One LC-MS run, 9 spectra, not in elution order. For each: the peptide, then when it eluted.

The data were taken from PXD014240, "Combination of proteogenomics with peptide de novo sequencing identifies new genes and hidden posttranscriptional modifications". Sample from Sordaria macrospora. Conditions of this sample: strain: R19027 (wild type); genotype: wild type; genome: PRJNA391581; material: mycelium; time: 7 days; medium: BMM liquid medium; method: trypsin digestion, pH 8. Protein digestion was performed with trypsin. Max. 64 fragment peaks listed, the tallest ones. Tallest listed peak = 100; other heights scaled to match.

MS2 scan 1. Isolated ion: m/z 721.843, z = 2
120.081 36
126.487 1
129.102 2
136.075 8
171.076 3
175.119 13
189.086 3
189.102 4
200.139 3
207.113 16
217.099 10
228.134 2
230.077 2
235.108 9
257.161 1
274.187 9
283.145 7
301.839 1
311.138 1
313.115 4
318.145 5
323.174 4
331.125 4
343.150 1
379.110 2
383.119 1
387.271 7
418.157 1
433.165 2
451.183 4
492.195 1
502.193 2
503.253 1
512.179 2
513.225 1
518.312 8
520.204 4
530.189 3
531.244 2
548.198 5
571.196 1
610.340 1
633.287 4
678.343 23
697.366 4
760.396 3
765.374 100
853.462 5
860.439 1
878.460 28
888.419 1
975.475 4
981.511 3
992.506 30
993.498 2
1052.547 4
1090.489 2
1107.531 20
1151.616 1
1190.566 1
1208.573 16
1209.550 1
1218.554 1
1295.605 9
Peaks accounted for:
765.37 → y6+
120.08 → imm. F
992.51 → y8+
878.46 → y7+
678.34 → y5+
1107.53 → y9+
1208.57 → y10+
207.11 → a2+
175.12 → y1+
217.10 → b2-H2O+
274.19 → y2+
235.11 → b2+
1295.61 → y11+
518.31 → y4+
387.27 → y3+
548.20 → b5-NH3+
318.15 → b3-H2O+
313.12 → internal TDN-H2O
331.13 → internal TDN
451.18 → b4+
975.48 → y8-NH3+
200.14 → internal NL-CO
171.08 → internal ST-H2O
189.09 → internal ST
230.08 → internal DN
379.11 → internal SC[Carbamidomethyl]M
228.13 → internal NL
1190.57 → y10-H2O+
257.16 → y2-NH3+
418.16 → internal STDN
492.20 → internal LSC[Carbamidomethyl]M
Sequences that fit:
1. FSTDNLSC[Carbamidomethyl]MIVR [very high, 99%]
Elution time: 59.5 minutes

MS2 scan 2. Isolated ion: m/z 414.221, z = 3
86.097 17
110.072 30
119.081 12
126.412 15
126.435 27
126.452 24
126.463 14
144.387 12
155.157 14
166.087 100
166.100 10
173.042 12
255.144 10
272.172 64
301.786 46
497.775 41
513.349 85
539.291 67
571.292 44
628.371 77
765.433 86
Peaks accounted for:
765.43 → y6+
513.35 → y4+
628.37 → y5+
539.29 → y9-CH4SO++
272.17 → y2+
571.29 → y9++
497.78 → y8++
110.07 → imm. H
86.10 → imm. L/I
255.14 → y2-NH3+
Sequences that fit:
1. VM[Oxidation]TQHDKLPR [very high, 99%]
Elution time: 2.3 minutes

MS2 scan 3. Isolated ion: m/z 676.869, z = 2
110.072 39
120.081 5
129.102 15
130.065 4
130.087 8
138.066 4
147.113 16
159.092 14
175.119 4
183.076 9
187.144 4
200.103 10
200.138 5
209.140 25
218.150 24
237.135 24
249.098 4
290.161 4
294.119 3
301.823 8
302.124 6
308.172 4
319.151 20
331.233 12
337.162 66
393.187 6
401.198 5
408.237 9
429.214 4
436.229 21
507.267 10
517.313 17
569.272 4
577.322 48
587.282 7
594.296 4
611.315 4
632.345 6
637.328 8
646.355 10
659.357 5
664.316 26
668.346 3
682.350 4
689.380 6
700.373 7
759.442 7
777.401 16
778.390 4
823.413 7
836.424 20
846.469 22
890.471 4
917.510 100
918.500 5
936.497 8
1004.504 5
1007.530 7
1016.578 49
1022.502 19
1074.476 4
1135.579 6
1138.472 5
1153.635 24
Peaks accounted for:
917.51 → y8+
337.16 → b3+
1016.58 → y9+
577.32 → y10++
110.07 → imm. H
209.14 → internal HV-CO
237.14 → internal HV
218.15 → y2+
1153.64 → y10+
846.47 → y7+
436.23 → b4+
319.15 → b3-H2O+
836.42 → b8+
1022.50 → b9+
517.31 → y4+
147.11 → y1+
129.10 → y1-H2O+
159.09 → imm. W
331.23 → y3+
646.36 → y5+
507.27 → b5+
200.10 → b2+
183.08 → b2-NH3+
408.24 → a4+
130.09 → y1-NH3+
759.44 → y6+
1135.58 → b10+
632.35 → y11-H2O++
200.14 → y2-H2O+
429.21 → internal IEW
308.17 → internal HVA
594.30 → b6+
Sequences that fit:
1. AQHVASIEWLAK [very high, 99%]
Elution time: 40.0 minutes

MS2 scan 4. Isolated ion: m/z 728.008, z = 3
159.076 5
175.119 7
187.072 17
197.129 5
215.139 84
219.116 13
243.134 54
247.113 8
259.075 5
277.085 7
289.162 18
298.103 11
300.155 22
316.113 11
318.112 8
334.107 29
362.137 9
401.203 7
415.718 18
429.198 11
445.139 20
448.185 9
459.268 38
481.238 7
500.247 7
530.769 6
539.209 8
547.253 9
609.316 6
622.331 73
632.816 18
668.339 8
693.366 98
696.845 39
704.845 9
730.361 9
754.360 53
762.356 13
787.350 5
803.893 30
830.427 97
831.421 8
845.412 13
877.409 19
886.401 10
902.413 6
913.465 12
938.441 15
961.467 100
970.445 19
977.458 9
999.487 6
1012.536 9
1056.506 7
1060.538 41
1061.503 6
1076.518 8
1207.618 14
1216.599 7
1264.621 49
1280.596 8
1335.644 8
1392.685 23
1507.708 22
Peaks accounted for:
961.47 → y9+
693.37 → y7+
830.43 → y8+
215.14 → a2+
622.33 → y6+
243.13 → b2+
754.36 → y15++
1264.62 → y12+
1060.54 → y10+
696.85 → y14++
459.27 → y5+
803.89 → y16++
334.11 → internal GEM[Oxidation]
1392.69 → y14+
1507.71 → y15+
300.16 → b3+
877.41 → y17++
970.45 → y19++
289.16 → y3+
415.72 → y8++
632.82 → y12++
187.07 → internal EG
938.44 → y19-CH4SO++
219.12 → internal M[Oxidation]V-CO
845.41 → y17-CH4SO++
429.20 → b4+
316.11 → internal EGE
298.10 → internal EGE-H2O
362.14 → internal M[Oxidation]VD
247.11 → internal M[Oxidation]V
668.34 → y13++
401.20 → a4+
175.12 → y1+
277.09 → internal EM[Oxidation]
481.24 → y9++
530.77 → y10++
259.08 → internal EM[Oxidation]-H2O
159.08 → internal EG-CO
Sequences that fit:
1. LEGEM[Oxidation]VDGAGFVMHAYGLGGR [very high, 99%]
Elution time: 63.7 minutes

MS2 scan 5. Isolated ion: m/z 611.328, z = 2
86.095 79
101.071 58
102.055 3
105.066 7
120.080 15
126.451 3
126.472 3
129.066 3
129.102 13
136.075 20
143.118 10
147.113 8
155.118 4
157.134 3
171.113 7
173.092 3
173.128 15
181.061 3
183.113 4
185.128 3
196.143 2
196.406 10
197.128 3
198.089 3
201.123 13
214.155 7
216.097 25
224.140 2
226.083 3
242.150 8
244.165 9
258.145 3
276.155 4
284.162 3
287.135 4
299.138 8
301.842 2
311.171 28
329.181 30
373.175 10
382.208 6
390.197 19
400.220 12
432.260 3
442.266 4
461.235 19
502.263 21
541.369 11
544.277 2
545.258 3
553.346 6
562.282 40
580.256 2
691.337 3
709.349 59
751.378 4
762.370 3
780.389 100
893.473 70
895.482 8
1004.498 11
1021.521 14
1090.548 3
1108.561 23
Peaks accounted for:
780.39 → y7+
86.10 → imm. L/I
893.47 → y8+
709.35 → y6+
101.07 → imm. Q
562.28 → y5+
329.18 → b3+
311.17 → b3-H2O+
216.10 → internal SQ
1108.56 → y10+
502.26 → y9-H2O++
461.24 → y4+
390.20 → y3+
120.08 → imm. F
173.13 → a2+
1021.52 → y9+
201.12 → b2+
129.10 → y1-H2O+
400.22 → internal SQLA
1004.50 → y9-NH3+
373.18 → y3-NH3+
147.11 → y1+
242.15 → internal QL
214.16 → internal QL-CO
276.16 → y2+
287.14 → internal TAN
183.11 → b2-H2O+
442.27 → b4+
185.13 → internal LA
258.15 → y2-H2O+
102.06 → imm. E
198.09 → internal SQ-H2O
691.34 → y6-H2O+
545.26 → y5-NH3+
762.37 → y7-H2O+
1090.55 → y10-H2O+
157.13 → internal LA-CO
173.09 → internal TA
544.28 → y5-H2O+
Sequences that fit:
1. ISQLAFTANEK [very high, 99%]
Elution time: 35.6 minutes

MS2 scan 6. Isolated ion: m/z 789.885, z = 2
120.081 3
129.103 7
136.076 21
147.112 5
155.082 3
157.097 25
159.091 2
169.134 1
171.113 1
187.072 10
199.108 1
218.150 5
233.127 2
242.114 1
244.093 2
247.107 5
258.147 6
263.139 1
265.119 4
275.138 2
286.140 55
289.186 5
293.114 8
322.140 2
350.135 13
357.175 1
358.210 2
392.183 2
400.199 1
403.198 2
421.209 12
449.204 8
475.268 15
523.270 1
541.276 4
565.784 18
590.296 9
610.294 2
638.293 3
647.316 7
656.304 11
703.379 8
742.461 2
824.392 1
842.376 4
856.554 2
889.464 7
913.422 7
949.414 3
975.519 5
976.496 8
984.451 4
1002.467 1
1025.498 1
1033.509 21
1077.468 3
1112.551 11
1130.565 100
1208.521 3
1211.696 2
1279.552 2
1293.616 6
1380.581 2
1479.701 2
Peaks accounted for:
1130.57 → y10+
286.14 → b3+
157.10 → b2+
1033.51 → y9+
136.08 → imm. Y
565.78 → y10++
475.27 → y4+
350.14 → internal GEY
421.21 → a4+
656.30 → internal PGSWLD
1112.55 → y10-H2O+
187.07 → internal GE
590.30 → y5+
293.11 → internal EY
976.50 → y8+
703.38 → y6+
449.20 → b4+
647.32 → y11++
889.46 → y7+
129.10 → a2+
1293.62 → y11+
258.15 → a3+
147.11 → y1+
289.19 → y3+
218.15 → y2+
265.12 → internal EY-CO
541.28 → internal PGSWL
155.08 → internal PG
159.09 → imm. W
1479.70 → y13+
242.11 → internal PGS
Sequences that fit:
1. VGEYPGSWLDWAAK [very high, 99%]
Elution time: 77.1 minutes

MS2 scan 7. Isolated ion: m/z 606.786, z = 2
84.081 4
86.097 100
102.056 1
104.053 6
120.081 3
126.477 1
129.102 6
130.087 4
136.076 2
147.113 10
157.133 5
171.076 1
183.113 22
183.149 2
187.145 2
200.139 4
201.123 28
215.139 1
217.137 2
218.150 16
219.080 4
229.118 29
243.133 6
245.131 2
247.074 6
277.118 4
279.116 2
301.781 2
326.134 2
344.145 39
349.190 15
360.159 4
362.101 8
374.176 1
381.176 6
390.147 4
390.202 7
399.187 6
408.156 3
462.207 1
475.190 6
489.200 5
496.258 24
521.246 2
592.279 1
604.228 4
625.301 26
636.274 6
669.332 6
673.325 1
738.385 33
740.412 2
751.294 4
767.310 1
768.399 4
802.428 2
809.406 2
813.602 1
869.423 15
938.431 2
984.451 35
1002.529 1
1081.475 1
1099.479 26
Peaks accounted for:
86.10 → imm. L/I
344.15 → b3+
984.45 → y8+
738.39 → y6+
229.12 → b2+
201.12 → a2+
1099.48 → y9+
625.30 → y5+
496.26 → y4+
218.15 → y2+
869.42 → y7+
349.19 → y3+
147.11 → y1+
362.10 → internal DDM
390.20 → internal LEF
129.10 → y1-H2O+
243.13 → internal LE
247.07 → internal DM
104.05 → imm. M
475.19 → b4+
489.20 → internal DMLE
360.16 → internal DML
219.08 → internal DM-CO
84.08 → imm. K-NH3
200.14 → y2-H2O+
277.12 → internal EF
390.15 → internal EFM-H2O
130.09 → y1-NH3+
408.16 → internal EFM
120.08 → imm. F
217.14 → internal ML-CO
521.25 → internal MLEF
326.13 → b3-H2O+
279.12 → internal FM
245.13 → internal ML
374.18 → internal MLE
1081.48 → y9-H2O+
102.06 → imm. E
215.14 → internal LE-CO
Sequences that fit:
1. LDDMLEFMAK [very high, 99%]
Elution time: 68.3 minutes

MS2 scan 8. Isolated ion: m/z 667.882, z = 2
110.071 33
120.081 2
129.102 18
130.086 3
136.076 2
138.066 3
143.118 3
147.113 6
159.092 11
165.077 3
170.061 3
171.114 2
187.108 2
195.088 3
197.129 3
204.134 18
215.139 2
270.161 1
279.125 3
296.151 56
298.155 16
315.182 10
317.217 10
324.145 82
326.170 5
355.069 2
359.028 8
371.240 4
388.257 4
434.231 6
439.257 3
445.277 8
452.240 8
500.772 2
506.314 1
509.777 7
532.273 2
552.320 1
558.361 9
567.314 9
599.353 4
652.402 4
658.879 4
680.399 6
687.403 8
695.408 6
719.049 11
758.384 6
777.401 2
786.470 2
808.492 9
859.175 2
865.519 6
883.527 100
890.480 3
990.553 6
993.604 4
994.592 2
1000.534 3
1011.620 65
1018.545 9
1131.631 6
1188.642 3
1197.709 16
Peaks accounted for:
883.53 → y9+
324.15 → b2+
1011.62 → y10+
296.15 → a2+
110.07 → imm. H
204.13 → y2+
129.10 → y1-H2O+
1197.71 → y11+
159.09 → imm. W
315.18 → internal WK
317.22 → y3+
1018.55 → b9+
558.36 → y6+
567.31 → internal PVELGA
445.28 → y5+
452.24 → b3+
687.40 → y7+
509.78 → b9++
1131.63 → b10+
434.23 → b3-H2O+
147.11 → y1+
865.52 → y9-H2O+
990.55 → a9+
326.17 → internal PVE
993.60 → y10-H2O+
388.26 → y4+
658.88 → p-H2O++
599.35 → y11++
143.12 → internal LG-CO
890.48 → b7+
1000.53 → b9-H2O+
130.09 → y1-NH3+
439.26 → internal PVEL
1188.64 → b11+
197.13 → internal PV
171.11 → internal LG
786.47 → y8+
532.27 → b4-NH3+
187.11 → y2-NH3+
994.59 → y10-NH3+
777.40 → b6+
500.77 → b9-H2O++
506.31 → y10++
Sequences that fit:
1. HWKPVELGALGK [very high, 99%]
Elution time: 34.7 minutes

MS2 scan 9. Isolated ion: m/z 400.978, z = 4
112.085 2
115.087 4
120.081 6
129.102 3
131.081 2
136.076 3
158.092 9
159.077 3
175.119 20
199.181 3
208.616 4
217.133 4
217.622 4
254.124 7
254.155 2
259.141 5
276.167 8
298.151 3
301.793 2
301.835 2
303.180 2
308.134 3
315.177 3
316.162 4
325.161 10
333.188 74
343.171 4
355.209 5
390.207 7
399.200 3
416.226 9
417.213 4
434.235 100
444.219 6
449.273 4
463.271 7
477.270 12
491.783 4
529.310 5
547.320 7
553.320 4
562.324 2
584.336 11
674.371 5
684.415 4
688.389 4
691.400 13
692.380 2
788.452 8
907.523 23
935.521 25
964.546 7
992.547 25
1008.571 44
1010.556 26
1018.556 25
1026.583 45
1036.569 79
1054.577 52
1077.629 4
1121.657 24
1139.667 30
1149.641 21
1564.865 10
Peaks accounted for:
434.24 → y4+
1036.57 → b9-H2O+
333.19 → y3+
1054.58 → b9+
1026.58 → a9+
935.52 → b8-H2O+
175.12 → y1+
691.40 → b6-H2O+
477.27 → b8++
584.34 → b10++
325.16 → b3-H2O+
158.09 → y1-NH3+
416.23 → y4-H2O+
276.17 → y2+
788.45 → b7-H2O+
547.32 → y5+
120.08 → imm. F
259.14 → y2-NH3+
355.21 → b6++
529.31 → y5-H2O+
217.62 → y4++
208.62 → y4-H2O++
343.17 → b3+
417.21 → y4-NH3+
316.16 → y3-NH3+
315.18 → a3+
159.08 → a2+
112.09 → imm. R-NH3
692.38 → b6-NH3+
Sequences that fit:
1. EGRPLRPFTLTGTR [very high, 99%]
Elution time: 28.9 minutes